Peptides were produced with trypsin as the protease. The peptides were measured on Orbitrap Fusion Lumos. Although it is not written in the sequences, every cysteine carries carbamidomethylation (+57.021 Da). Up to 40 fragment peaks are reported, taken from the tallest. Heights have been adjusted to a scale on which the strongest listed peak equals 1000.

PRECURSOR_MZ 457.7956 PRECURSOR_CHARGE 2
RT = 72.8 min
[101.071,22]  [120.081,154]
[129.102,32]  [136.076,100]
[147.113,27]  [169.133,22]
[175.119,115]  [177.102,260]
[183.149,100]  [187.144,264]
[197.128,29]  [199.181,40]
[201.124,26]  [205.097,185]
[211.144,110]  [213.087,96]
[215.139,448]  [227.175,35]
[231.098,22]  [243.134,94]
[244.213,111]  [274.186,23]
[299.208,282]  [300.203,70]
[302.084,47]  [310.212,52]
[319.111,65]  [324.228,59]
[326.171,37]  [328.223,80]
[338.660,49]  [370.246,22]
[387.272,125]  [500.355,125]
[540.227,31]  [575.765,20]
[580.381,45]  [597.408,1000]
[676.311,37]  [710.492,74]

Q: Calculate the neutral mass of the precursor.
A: Result 913.577 Da; calc: (m/z − 1.00728) × 2.

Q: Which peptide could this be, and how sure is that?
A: GFIPLIVR (99%)

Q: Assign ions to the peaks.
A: imm F (120.08); y1 (175.12); a2 (177.10); int. IP-CO (183.15); int. LI-CO (199.18); b2 (205.10); int. IP (211.14); int. LI (227.18); y2 (274.19); y5++ (299.21); int. IPL (324.23); y3-NH3 (370.25); y3 (387.27); y4 (500.36); y5-NH3 (580.38); y5 (597.41); y6 (710.49)

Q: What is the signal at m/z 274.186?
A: m/z 274.186 is assigned as y2, that is, the last 2 residues (VR), charge 1+.

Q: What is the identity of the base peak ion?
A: The ion y5 gives the peak at m/z 597.408; it corresponds to the last 5 residues (PLIVR), charge 1+.

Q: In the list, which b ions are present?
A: b2.